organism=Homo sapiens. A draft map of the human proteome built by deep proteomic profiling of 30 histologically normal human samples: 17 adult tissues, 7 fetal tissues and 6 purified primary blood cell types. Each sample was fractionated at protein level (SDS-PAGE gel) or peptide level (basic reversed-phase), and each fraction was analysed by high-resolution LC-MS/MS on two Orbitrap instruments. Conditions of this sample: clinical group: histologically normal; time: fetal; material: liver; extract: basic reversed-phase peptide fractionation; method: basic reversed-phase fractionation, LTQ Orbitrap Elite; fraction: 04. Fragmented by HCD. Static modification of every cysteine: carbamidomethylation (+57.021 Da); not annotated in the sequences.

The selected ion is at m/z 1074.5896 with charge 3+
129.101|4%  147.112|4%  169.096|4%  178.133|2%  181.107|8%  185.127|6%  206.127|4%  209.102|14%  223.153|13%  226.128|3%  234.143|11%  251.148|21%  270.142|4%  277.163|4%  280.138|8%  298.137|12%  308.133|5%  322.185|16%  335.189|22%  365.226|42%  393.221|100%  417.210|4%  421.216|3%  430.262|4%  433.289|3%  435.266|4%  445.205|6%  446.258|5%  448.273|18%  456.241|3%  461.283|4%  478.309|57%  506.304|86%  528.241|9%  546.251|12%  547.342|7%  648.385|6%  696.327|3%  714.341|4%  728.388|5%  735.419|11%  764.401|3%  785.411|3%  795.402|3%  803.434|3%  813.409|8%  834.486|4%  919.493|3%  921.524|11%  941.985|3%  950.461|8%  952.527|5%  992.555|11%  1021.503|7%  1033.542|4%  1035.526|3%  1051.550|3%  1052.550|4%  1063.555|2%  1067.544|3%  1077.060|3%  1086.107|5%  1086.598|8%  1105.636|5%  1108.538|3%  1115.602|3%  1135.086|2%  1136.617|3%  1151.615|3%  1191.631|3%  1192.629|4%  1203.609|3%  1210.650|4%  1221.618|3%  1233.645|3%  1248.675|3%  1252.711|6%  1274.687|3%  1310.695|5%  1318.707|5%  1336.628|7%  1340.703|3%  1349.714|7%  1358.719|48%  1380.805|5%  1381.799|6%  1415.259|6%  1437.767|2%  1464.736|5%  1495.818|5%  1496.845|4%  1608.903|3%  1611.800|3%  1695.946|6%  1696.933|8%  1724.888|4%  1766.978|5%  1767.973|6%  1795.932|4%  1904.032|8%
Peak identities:
| m/z | ion |
|---|---|
| 147.112 | y1 |
| 234.143 | y2 |
| 335.189 | y3 |
| 448.273 | y4 |
| 547.342 | y5 |
| 648.385 | y6 |
| 735.419 | y7 |
| 834.486 | y8 |
| 921.524 | y9 |
| 992.555 | y10 |
| 1105.636 | y11 |
| 1252.711 | y12 |
| 1380.805 | y13 |
| 1495.818 | y14 |
| 1608.903 | y15 |
| 1695.946 | y16 |
| 1766.978 | y17 |
| 1904.032 | y18 |
| 952.527 | y18 2+ |
| 1086.107 | y21 2+ |
| 1136.617 | y22 2+ |
| 1274.687 | y24 2+ |
| 1358.719 | y26 2+ |
| 1415.259 | y27 2+ |
| 185.127 | b2 |
| 393.221 | b4 |
| 506.304 | b5 |
| 803.434 | b8 |
| 1051.550 | b10 |
| 1318.707 | b13 |
| 728.388 | b14 2+ |
| 1115.602 | b21 2+ |
| 129.101 | y1-H2O |
| 430.262 | y4-H2O |
| 1349.714 | y26-H2O 2+ |
| 1033.542 | b10-H2O |
| 1437.767 | b14-H2O |
| 365.226 | a4 |
| 478.309 | a5 |
| 169.096 | int(PA) |
| 181.107 | int(AH-CO) |
| 209.102 | int(AH) |
| 223.153 | int(HL-CO) |
| 251.148 | int(HL) |
| 270.142 | int(TPA) |
| 280.138 | int(AAH) |
| 298.137 | int(PAE) |
| 322.185 | int(AHL) |
| 417.210 | int(FTPA) |
| 445.205 | int(PAEF) |
| 546.251 | int(PAEFT) |
| 1052.550 | b10 13C |
| 1381.799 | y13 13C |
| 1767.973 | y17 13C |
Likeliest peptide: LAAHLPAEFTPAVHASLDKFLASVSTVLTSK, probability 99%
Modifications: none; Molecular formula: C148H237N37O43; Calculated mass: 3220.7496 Da; Intensity explained: 79%; Protein match: Hemoglobin subunit alpha (HBA1, P69905); Residues: 110-140; Precursor neutral mass: 3220.747 Da; Order not fixed by the main ion series: L1-A2, A3-H4, P6-A7, P11-V13